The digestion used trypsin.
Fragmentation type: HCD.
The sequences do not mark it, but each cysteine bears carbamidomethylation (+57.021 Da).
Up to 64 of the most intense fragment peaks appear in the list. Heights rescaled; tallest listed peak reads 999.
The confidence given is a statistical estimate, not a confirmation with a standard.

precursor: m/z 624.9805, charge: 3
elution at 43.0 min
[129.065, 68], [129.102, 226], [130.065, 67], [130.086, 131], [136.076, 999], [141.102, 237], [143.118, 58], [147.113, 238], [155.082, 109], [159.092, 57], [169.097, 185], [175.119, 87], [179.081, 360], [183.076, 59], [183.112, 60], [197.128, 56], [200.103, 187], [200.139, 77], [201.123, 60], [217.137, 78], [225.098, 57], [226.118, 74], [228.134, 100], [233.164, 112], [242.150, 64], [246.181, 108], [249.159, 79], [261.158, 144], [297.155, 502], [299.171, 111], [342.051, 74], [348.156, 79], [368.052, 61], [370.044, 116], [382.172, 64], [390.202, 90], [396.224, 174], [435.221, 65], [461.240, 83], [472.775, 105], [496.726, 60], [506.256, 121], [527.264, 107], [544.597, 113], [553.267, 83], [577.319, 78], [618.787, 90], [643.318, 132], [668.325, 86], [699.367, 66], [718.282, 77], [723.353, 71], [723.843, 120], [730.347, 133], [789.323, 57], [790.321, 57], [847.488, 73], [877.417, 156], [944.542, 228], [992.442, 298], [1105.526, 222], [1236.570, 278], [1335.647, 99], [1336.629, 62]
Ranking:
1) AGLAPQVMIDFSHANSSK (confidence 0.99)
Modified residues: none | Monoisotopic mass: 1871.9200 Da | Explained intensity: 41% | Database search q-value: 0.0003 | Observed mass: 1871.920 Da | Order not shown by the fragments: A1-G2, A4-Q6, N15-S17
Marked peaks: 129.065: b(2), 129.102: y(1)-H2O, 130.086: y(1)-NH3, 147.113: y(1), 242.150: b(3), 297.155: APQ internal, 396.224: APQV internal, 435.221: y(4), 496.726: y(9)++, 506.256: y(5), 544.597: y(15)+++, 553.267: y(10)++, 618.787: y(11)++, 643.318: y(6), 668.325: y(12)++, 723.843: y(13)-NH3++, 730.347: y(7), 877.417: y(8), 992.442: y(9), 1105.526: y(10), 1236.570: y(11), 1335.647: y(12)